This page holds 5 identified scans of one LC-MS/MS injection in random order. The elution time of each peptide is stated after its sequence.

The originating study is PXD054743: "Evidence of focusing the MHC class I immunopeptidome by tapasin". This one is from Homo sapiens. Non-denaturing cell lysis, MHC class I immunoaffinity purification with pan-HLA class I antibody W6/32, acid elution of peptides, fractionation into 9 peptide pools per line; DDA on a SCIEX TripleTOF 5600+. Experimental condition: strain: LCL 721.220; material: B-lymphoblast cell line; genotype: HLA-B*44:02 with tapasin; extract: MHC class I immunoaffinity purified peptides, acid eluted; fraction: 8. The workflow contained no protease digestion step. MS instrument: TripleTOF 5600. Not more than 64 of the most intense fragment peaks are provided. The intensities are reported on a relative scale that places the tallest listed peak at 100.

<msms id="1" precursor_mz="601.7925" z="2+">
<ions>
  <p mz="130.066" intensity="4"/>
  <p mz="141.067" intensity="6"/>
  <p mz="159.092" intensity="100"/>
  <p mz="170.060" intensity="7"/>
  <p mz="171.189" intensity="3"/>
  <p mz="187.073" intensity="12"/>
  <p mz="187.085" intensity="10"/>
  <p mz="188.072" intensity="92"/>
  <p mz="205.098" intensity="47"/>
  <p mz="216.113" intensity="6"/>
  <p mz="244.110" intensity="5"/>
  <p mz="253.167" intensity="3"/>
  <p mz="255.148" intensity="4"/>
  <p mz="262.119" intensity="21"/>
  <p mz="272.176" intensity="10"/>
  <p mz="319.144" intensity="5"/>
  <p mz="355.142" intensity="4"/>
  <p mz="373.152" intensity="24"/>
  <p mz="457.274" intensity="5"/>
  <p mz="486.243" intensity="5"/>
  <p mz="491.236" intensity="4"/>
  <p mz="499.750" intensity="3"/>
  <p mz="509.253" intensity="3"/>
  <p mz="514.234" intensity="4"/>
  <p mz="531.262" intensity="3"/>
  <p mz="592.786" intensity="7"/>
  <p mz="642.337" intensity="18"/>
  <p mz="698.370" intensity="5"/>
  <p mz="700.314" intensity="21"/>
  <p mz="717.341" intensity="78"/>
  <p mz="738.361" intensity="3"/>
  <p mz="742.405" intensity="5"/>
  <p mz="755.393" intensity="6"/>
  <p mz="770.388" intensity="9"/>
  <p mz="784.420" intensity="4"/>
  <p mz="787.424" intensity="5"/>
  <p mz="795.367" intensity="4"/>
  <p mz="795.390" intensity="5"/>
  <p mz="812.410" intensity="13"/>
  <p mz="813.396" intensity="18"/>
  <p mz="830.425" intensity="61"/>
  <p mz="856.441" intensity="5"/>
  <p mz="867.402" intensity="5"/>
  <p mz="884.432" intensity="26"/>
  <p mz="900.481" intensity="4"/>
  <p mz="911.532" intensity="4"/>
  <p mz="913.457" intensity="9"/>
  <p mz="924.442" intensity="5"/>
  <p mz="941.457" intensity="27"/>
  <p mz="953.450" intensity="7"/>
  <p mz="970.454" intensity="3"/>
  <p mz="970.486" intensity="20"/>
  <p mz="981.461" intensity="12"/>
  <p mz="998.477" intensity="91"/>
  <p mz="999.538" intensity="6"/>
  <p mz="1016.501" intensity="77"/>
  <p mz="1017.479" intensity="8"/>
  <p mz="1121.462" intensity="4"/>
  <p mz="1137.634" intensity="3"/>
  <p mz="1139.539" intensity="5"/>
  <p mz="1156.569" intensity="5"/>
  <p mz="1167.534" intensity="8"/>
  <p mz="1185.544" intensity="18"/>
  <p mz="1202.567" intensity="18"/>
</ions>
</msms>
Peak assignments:
y1 +W	205.098
y2 +G	262.119
y3 +G	319.144
y6 +RQN	717.341
y7 +I	830.425
y8 +W	1016.501
b2 +GE	187.073
b3 +W	373.152
b4 +I	486.243
b5 +R	642.337
b6 +Q	770.388
b7 +N	884.432
b8 +G	941.457
b9 +G	998.477
b9(2+)	499.750
y1-18	187.085
y2-18	244.110
y6-17	700.314
y7-17	813.396
b3-18	355.142
b7-17	867.402
b8-17	924.442
b9-17	981.461
b9-17(2+)	491.236
a6	742.405
a7	856.441
a9	970.486
precursor-18(2+)	592.786
precursor	1202.567
W immonium	159.092
Best match: GEWIRQNGGW [secure]
RT (min): 42.7

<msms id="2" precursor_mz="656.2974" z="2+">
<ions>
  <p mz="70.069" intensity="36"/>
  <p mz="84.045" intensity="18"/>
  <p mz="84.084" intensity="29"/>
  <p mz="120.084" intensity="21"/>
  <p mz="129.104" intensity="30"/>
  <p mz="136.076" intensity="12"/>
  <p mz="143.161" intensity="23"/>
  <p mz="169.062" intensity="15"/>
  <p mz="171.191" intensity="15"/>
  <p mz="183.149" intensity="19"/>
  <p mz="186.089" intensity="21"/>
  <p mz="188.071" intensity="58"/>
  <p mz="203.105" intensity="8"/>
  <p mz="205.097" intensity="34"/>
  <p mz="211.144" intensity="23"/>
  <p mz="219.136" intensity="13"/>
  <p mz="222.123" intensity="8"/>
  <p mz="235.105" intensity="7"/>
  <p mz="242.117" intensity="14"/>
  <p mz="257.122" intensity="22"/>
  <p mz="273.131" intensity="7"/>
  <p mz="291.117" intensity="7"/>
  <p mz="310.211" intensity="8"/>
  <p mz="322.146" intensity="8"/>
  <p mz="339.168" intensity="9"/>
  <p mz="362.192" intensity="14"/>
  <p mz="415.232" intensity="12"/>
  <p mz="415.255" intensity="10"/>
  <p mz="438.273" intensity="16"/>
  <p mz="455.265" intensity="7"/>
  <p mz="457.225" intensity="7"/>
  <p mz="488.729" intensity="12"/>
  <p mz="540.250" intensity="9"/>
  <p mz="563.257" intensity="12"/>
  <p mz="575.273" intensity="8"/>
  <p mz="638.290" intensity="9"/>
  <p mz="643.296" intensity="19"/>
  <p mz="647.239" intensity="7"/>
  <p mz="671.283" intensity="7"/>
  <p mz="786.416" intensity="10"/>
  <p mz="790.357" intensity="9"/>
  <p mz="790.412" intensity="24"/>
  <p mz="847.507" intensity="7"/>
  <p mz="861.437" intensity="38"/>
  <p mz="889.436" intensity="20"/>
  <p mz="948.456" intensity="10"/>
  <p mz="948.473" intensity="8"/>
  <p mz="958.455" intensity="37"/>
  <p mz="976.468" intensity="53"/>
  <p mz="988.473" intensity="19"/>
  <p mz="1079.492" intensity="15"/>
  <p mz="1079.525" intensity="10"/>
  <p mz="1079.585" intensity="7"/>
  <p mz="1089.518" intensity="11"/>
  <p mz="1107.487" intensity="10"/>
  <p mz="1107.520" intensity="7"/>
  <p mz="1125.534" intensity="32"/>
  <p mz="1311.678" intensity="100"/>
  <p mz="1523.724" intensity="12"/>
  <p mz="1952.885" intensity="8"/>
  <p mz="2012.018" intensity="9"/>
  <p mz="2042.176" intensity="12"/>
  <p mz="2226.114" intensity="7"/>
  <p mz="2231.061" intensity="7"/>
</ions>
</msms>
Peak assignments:
y1 +W	205.097
y7	988.473
y8 +H	1125.534
b5	643.296
b5(2+)	322.146
b6 +F	790.357
b7 +V	889.436
b8 +S	976.468
b8(2+)	488.729
b9 +M	1107.520
b2-18	169.062
b8-18	958.455
a7	861.437
a8	948.473
E-18 immonium	84.045
Y immonium	136.076
Best match: GEHYRFVSMW [probable]
RT (min): 48.2

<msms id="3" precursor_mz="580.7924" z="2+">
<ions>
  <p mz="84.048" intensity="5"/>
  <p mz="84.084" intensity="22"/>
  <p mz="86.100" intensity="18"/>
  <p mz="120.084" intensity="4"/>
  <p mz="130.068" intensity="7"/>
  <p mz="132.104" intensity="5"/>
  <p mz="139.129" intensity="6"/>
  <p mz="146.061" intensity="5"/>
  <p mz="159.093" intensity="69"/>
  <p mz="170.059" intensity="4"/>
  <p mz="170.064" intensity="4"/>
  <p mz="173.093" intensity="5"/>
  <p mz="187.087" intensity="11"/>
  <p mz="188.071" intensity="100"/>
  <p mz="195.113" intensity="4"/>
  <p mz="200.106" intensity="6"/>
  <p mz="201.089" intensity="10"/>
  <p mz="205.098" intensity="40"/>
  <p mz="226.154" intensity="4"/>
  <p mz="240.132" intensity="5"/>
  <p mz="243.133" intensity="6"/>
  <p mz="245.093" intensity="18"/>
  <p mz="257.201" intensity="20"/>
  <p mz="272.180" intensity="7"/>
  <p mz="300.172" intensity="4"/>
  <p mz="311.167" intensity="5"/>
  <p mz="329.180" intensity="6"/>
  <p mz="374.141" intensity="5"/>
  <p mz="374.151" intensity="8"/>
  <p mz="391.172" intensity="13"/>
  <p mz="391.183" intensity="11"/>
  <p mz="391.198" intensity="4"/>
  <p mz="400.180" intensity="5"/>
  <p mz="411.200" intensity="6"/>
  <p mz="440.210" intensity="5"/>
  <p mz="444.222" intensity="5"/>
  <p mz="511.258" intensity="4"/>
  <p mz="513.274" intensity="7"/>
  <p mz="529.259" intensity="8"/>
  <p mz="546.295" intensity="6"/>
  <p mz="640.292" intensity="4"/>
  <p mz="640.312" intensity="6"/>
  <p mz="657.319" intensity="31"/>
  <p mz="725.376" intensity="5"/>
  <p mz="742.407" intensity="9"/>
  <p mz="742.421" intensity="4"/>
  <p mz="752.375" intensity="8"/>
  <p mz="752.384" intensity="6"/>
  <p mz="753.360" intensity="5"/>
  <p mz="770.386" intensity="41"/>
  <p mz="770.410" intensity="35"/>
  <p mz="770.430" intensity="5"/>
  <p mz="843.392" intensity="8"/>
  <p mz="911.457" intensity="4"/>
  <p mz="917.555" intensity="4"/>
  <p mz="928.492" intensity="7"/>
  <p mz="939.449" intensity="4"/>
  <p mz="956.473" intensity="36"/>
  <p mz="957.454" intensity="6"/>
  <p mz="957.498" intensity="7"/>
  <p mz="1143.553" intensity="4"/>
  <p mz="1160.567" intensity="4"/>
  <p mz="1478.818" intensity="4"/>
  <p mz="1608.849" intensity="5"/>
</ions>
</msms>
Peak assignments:
y1 +W	205.098
y2 +W	391.172
b3 +KEA	329.180
b5 +EA	529.259
b6 +Q	657.319
b7 +L	770.410
b8 +W	956.473
y1-18	187.087
b2-18	240.132
b3-18	311.167
b4-18	440.210
b5-18	511.258
b6-17	640.292
b7-18	752.384
b7-17	753.360
b8-17	939.449
a7	742.407
precursor	1160.567
internal AEAQ	400.180
W immonium	159.093
Best match: KEAEAQLWW [secure]
RT (min): 53.3

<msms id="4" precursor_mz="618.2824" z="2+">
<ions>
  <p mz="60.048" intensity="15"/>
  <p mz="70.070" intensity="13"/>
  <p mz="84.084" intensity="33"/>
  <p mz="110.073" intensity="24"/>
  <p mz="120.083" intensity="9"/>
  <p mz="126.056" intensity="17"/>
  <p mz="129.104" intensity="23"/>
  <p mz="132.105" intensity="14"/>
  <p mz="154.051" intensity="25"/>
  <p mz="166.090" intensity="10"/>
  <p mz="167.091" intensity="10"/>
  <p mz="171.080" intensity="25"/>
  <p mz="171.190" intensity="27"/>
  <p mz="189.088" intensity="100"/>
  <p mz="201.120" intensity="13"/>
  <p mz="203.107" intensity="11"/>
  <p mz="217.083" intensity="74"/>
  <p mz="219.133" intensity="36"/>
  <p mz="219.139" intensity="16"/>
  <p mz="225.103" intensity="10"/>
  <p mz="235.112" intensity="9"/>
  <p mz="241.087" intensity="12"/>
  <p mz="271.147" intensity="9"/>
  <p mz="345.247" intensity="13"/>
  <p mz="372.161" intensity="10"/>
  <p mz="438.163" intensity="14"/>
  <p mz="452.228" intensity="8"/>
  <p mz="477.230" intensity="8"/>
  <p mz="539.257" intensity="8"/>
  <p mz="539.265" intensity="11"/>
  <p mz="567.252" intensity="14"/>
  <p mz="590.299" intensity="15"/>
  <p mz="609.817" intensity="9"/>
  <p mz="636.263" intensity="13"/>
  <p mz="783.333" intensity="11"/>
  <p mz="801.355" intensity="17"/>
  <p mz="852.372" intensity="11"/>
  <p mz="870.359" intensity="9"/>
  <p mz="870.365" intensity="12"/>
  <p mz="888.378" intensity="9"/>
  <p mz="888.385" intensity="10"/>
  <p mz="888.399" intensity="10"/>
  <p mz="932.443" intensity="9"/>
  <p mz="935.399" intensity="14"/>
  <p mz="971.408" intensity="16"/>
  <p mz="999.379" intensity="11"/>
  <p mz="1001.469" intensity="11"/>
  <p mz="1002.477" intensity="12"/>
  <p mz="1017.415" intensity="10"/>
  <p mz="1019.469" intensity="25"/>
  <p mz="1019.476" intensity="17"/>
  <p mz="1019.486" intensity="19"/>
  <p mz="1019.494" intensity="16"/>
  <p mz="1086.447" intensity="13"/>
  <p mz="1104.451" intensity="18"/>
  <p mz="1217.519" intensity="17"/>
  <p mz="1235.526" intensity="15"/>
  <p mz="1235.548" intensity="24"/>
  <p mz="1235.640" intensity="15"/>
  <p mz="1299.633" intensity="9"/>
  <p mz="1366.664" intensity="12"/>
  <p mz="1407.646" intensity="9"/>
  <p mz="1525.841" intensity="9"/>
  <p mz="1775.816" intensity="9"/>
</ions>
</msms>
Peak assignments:
y2 +SL	219.133
y5 +HSF	590.299
y8 +DLN	932.443
y9 +S	1019.476
b2 +SE	217.083
b7	783.333
b8 +S	870.359
b9 +F	1017.415
b10 +S	1104.451
y2-18	201.120
y9-18	1001.469
b10-18	1086.447
a2	189.088
precursor	1235.548
H immonium	110.073
F immonium	120.083
y9-18 iso1	1002.477
Best match: SESDLNHSFSL [secure]
RT (min): 43.4

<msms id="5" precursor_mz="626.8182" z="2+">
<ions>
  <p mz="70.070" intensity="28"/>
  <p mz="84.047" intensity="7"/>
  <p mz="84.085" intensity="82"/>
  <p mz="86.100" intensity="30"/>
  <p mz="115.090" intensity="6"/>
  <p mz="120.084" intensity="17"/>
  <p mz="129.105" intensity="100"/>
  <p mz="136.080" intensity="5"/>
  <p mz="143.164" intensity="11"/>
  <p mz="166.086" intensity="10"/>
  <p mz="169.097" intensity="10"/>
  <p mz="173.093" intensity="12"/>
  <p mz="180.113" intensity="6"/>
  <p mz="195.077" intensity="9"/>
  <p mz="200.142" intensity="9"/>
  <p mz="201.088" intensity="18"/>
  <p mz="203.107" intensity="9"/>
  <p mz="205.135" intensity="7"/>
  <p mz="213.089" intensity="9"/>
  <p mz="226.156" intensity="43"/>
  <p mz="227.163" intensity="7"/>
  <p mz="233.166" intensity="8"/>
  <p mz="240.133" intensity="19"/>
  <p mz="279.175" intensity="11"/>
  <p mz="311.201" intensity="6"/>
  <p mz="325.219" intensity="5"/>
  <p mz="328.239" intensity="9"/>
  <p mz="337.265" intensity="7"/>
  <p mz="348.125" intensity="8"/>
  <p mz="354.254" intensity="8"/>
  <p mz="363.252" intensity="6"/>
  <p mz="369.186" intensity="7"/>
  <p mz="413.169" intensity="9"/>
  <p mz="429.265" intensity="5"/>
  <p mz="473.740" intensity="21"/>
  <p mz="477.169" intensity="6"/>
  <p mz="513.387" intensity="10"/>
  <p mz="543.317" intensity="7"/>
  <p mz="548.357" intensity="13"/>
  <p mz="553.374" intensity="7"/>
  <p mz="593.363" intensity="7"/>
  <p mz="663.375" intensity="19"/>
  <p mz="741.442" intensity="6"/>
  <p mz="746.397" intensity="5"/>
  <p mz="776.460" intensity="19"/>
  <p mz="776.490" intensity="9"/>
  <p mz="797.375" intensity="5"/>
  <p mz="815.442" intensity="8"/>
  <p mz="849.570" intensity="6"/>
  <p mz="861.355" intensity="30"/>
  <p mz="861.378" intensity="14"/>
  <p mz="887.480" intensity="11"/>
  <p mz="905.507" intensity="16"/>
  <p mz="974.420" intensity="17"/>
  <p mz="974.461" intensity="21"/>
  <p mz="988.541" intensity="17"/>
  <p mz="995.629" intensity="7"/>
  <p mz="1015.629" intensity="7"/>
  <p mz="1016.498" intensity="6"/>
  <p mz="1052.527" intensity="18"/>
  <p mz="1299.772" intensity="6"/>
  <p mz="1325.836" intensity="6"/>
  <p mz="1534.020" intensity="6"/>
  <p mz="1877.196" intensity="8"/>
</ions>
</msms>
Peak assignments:
y1 +F	166.086
y2 +L	279.175
y4 +RI	548.357
y5 +D	663.375
y6 +I	776.460
y7 +E	905.507
y8 +M[+15.9949]	1052.527
b2 +AE	201.088
b3 +M[+15.9949]	348.125
b4 +E	477.169
b7 +IDR	861.378
b8 +I	974.461
y8-64	988.541
b4-64	413.169
b7-64	797.375
a2	173.093
Best match: AEM[+15.9949]EIDRILF [secure]
RT (min): 54.0